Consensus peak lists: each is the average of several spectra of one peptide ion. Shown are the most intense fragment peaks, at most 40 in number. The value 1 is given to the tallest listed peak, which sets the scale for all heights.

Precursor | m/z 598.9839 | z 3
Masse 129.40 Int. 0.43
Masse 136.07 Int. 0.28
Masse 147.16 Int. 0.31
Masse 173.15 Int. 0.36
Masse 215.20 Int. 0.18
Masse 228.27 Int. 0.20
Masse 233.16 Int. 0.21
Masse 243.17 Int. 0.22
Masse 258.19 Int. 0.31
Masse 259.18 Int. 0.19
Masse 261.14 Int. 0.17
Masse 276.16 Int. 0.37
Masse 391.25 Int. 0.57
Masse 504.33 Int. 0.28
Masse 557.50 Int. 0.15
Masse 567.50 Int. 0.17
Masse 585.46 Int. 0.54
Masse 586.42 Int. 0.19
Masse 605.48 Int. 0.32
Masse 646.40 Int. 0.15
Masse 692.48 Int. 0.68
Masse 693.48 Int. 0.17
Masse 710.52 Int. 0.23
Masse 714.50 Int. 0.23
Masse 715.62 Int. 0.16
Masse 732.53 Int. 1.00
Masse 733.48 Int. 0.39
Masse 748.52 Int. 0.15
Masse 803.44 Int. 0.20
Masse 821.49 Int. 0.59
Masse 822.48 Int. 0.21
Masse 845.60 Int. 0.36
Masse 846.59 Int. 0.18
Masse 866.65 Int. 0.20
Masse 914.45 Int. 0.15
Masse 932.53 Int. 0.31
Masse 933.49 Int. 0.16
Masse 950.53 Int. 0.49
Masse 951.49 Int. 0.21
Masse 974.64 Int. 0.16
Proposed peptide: KLETLFLEESTIDEK (prob. 0.99)
Modified residues: none
Calculated mass: 1793.9299 Da
Residues the ladder does not order: K1-L5
Labelled peaks:
- 732.53: b6
- 692.48: y6
- 821.49: y7
- 391.25: y3
- 585.46: b5
- 950.53: y8
- 733.48: b6 isotope
- 276.16: y2
- 845.60: b7
- 605.48: y5
- 258.19: y2-H2O
- 147.16: y1
- 504.33: y4
- 714.50: b6-H2O
- 822.48: y7 isotope
- 951.49: y8 isotope
- 803.44: y7-H2O
- 586.42: b5 isotope
- 846.59: b7 isotope
- 567.50: b5-H2O
- 693.48: y6 isotope
- 974.64: b8
- 557.50: a5
- 646.40: b11++

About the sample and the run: organism=Zea mays. Peptides were fragmented with HCD. Fragment masses are of low resolution, good to about 0.5 m/z.